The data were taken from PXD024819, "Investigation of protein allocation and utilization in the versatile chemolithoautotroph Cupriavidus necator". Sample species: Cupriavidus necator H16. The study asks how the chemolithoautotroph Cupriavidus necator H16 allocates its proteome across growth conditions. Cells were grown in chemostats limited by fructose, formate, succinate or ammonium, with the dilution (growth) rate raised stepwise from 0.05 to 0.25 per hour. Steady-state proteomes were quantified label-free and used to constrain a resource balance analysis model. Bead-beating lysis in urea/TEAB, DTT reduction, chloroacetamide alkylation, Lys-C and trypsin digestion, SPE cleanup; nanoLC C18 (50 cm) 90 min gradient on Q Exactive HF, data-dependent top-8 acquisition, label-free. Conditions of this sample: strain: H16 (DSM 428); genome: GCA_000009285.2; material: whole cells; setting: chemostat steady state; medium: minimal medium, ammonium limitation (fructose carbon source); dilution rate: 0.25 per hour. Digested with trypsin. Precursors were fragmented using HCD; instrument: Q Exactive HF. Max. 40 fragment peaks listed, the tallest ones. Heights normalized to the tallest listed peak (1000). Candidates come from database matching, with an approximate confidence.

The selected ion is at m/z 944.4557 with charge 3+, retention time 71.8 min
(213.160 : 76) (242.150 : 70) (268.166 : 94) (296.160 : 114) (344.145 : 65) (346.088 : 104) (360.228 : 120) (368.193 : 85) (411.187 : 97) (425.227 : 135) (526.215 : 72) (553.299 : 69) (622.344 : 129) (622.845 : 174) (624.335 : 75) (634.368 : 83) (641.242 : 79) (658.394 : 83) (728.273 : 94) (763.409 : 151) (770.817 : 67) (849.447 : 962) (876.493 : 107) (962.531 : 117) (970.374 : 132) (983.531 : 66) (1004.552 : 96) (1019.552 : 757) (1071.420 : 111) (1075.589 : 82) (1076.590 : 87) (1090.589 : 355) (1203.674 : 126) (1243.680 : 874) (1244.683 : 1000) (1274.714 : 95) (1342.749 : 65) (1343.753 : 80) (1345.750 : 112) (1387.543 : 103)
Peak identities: 242.150 is internal-VAA | 268.166 is a3 | 296.160 is b3 | 344.145 is internal-IDD | 346.088 is internal-DDD | 411.187 is b4 | 425.227 is y8^2 | 526.215 is b5 | 553.299 is y5 | 624.335 is y6 | 641.242 is b6 | 728.273 is b7 | 849.447 is y8 | 962.531 is y9 | 970.374 is b9 | 1019.552 is y10 | 1071.420 is b10 | 1090.589 is y11 | 1203.674 is y12 | 1274.714 is y13 | 1345.750 is y14 | 1387.543 is b13
Putative peptide: [-17.0265]-QAIDDDSNQTGQMVAALAGLPQATFASK (prob. 0.99)
Modified residues: cyclisation to pyroglutamate on the N-terminus
Formula: C120H191N33O44S
Monoisotopic mass: 2830.3443 Da
Share of listed intensity explained: 53%
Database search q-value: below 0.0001
Protein: Electron transfer flavoprotein subunit beta (fixA, Q0KDG0)
Protein positions: 118-145
Measured neutral mass: 2830.345 Da
Order not fixed by the main ion series: Q1-I3, N8-Q9, G11-M13, P21-Q22, T24-K28